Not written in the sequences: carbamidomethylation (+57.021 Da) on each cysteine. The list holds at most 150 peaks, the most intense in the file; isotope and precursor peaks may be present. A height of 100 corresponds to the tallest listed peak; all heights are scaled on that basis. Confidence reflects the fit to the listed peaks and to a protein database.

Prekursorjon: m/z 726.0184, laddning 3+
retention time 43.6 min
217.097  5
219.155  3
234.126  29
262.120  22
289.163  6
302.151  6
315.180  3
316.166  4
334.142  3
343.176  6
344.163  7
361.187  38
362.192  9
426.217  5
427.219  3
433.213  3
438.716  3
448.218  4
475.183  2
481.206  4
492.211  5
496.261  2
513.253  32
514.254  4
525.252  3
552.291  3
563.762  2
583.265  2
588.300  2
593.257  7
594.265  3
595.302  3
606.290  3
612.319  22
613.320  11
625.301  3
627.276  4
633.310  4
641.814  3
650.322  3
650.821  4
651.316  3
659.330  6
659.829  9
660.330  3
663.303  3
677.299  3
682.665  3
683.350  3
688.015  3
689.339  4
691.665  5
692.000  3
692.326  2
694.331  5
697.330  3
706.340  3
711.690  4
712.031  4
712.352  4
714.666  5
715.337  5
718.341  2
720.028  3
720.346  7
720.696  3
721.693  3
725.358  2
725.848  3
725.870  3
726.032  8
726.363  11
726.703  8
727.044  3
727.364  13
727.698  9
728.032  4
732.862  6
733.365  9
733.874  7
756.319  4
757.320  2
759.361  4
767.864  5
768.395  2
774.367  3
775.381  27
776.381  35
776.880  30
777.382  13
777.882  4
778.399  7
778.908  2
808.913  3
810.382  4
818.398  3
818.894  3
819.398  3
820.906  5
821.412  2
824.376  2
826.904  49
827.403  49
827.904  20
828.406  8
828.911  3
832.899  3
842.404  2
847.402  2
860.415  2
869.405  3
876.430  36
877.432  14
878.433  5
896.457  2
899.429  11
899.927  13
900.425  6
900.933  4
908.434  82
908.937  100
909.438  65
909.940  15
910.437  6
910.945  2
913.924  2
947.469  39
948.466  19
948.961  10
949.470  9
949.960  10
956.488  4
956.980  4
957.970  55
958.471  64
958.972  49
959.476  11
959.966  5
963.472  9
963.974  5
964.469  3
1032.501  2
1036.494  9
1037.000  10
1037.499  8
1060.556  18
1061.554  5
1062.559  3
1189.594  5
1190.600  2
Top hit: NFVYTSFQELATYVSHNR
Confidence in the match: 0.99
Formula: C99H142N26O30
Cleavages seen: 15 of 17
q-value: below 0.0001
Observed mass: 2175.033 Da
Residues whose order the peaks leave open: N1-F2, N17-R18
Interpreted peaks:
908.937,y_15++ 13C
908.434,y_15++
909.438,y_15++ 13C2
958.471,y_16++ 13C
957.970,y_16++
826.904,y_14++
958.972,y_16++ 13C2
827.403,y_14++ 13C
947.469,y_8
361.187,b_3
876.430,y_7
776.381,y_13++
513.253,y_4
776.880,y_13++ 13C
234.126,a_2
775.381,y_6
262.120,b_2
612.319,y_5
827.904,y_14++ 13C2
948.466,y_8 13C
1060.556,y_9
909.940,y_15++ 13C3
877.432,y_7 13C
899.927,y_15-NH3++
777.382,y_13++ 13C2
613.320,y_5 13C
959.476,y_16++ 13C3
899.429,y_15-H2O++
733.365,y_12++ 13C
949.470,y_8 13C2
362.192,b_3 13C
659.829,y_11++ 13C
828.406,y_14++ 13C3
720.346,parent-NH3+++
344.163,b_3-NH3
733.874,y_12++ 13C2
659.330,y_11++
289.163,y_2
732.862,y_12++
343.176,b_3-H2O
900.425,y_15-NH3++ 13C
1061.554,y_9 13C
1189.594,y_10
492.211,int(SFQE)
878.433,y_7 13C2
426.217,y_3
767.864,y_13-NH3++
650.821,y_11-NH3++
514.254,y_4 13C
900.933,y_15-NH3++ 13C2
777.882,y_13++ 13C3
660.330,y_11++ 13C2
819.398,y_14-NH3++ 13C2
625.301,b_5
438.716,y_7++
595.302,y_10++
818.398,y_14-NH3++
650.322,y_11-H2O++
1062.559,y_9 13C2
818.894,y_14-NH3++ 13C
1190.600,y_10 13C

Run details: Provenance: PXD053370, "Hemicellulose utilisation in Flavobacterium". Sampled organism(s): Flavobacterium sp. F52. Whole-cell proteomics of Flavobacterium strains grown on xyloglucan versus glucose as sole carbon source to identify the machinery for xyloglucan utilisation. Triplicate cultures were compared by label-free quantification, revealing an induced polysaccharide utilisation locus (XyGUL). Digestion: trypsin. Instrument for these spectra: Orbitrap Fusion.